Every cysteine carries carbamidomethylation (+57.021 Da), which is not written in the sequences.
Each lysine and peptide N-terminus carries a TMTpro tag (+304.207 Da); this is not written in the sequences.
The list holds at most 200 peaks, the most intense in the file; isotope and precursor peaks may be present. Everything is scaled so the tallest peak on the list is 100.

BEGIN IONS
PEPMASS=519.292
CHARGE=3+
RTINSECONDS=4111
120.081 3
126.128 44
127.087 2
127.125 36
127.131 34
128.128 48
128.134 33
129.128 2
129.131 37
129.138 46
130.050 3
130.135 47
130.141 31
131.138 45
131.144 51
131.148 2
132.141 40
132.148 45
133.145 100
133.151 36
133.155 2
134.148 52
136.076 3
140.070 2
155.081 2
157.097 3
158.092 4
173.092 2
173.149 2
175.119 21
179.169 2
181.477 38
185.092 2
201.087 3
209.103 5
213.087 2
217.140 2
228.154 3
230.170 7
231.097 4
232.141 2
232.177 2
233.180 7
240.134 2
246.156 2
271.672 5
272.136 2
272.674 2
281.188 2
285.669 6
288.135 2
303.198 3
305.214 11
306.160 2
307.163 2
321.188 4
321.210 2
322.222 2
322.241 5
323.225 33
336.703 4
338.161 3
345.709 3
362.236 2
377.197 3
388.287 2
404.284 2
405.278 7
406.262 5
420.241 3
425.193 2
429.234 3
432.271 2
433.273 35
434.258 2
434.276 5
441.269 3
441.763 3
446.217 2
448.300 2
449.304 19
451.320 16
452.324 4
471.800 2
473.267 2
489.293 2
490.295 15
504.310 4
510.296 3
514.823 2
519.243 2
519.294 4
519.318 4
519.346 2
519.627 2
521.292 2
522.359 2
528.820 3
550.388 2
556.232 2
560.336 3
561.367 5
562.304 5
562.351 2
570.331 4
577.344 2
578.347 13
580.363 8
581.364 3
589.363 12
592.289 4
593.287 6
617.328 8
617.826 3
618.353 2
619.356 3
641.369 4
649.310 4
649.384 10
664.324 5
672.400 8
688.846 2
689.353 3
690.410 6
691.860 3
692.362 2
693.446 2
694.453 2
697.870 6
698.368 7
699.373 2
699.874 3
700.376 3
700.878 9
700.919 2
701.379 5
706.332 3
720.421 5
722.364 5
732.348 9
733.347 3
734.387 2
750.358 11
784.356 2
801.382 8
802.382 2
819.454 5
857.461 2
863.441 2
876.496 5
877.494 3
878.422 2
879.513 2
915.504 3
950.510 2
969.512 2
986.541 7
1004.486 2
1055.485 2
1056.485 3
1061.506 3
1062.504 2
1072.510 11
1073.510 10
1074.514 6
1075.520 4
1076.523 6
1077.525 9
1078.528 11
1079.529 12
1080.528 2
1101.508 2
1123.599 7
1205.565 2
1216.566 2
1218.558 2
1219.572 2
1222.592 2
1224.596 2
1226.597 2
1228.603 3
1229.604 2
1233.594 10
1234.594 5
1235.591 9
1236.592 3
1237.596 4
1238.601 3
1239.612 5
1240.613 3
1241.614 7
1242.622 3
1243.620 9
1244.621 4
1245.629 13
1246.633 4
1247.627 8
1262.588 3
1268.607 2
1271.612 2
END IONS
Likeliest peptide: QHWTM(ox)TK
Confidence: doubtful
Precursor neutral mass: 1554.854 Da
Fragment matches: 126.128 (reporter ion), 127.125 (reporter ion), 127.131 (reporter ion), 128.128 (reporter ion), 128.134 (reporter ion), 129.128 (reporter ion), 129.131 (reporter ion), 129.138 (reporter ion), 130.135 (reporter ion), 130.141 (reporter ion), 131.138 (reporter ion), 131.144 (reporter ion), 131.148 (reporter ion), 132.141 (reporter ion), 132.148 (reporter ion), 133.145 (reporter ion), 133.151 (reporter ion), 133.155 (reporter ion), 134.148 (reporter ion), 285.669 (b2^2), 305.214 (intact tag), 405.278 (a1), 429.234 (b4^2), 433.273 (b1), 434.276 (b1 M+1), 451.320 (y1), 452.324 (y1 M+1), 562.304 (y6^2), 570.331 (b2), 857.461 (b4), 969.512 (y5-NH3), 1004.486 (b5), 1123.599 (y6)

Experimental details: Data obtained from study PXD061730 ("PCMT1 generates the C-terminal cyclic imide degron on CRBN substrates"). Organisms in this study: Homo sapiens and Mus musculus. Urea lysis, reduction and alkylation, methanol-chloroform precipitation, Lys-C/trypsin digestion, TMTpro 16-plex labelling, high-pH reverse-phase fractionation into 20 pooled fractions, LC-MS/MS on an Orbitrap Eclipse. Sample conditions: run type: fraction series; material: hippocampus; tmt channels: wild type and Crbn knockout mice (4 each); fraction: 14. The peptides result from digestion with trypsin. Instrument: Orbitrap Eclipse; fragmentation: HCD.